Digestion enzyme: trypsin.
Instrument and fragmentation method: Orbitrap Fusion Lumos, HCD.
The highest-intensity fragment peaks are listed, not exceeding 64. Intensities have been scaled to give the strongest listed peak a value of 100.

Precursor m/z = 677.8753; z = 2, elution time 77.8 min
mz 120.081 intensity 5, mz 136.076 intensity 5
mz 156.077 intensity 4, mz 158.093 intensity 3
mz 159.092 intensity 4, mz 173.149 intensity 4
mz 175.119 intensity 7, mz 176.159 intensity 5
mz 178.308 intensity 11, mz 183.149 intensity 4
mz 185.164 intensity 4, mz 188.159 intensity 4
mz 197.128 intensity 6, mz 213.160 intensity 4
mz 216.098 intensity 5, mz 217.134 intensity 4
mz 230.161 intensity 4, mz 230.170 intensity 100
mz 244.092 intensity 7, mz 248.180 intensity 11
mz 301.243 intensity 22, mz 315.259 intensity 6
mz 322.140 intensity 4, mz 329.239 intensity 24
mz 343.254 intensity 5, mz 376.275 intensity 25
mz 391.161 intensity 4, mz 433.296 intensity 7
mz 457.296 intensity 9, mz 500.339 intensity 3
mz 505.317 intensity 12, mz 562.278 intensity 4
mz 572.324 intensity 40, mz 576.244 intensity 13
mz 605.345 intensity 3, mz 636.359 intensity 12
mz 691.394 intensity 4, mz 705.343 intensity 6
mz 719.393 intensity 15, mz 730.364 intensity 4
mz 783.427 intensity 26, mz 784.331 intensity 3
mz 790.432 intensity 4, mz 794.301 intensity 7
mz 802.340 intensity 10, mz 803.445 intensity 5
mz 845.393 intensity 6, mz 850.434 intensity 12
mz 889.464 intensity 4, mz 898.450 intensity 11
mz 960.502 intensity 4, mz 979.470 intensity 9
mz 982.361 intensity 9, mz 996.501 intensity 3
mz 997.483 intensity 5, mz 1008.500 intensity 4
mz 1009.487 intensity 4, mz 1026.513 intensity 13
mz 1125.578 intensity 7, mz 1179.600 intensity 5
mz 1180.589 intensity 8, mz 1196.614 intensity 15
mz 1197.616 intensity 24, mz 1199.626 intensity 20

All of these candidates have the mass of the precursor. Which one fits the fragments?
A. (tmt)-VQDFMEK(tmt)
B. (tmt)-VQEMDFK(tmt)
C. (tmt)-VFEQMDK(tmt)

Chosen: A ((tmt)-VQDFMEK(tmt)).

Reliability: 99%
What each peak is: Imm-F (120.081); cleaved tag (230.170); a1 (301.243); b1 (329.239); y1 (376.275); int(QDF) (391.161); b2 (457.296); y2 (505.317); b3 (572.324); y3 (636.359); a4 (691.394); b4 (719.393); y4 (783.427); b5 (850.434); y5 (898.450); b6 (979.470); y6-H2O (1008.500); y6-NH3 (1009.487); y6 (1026.513)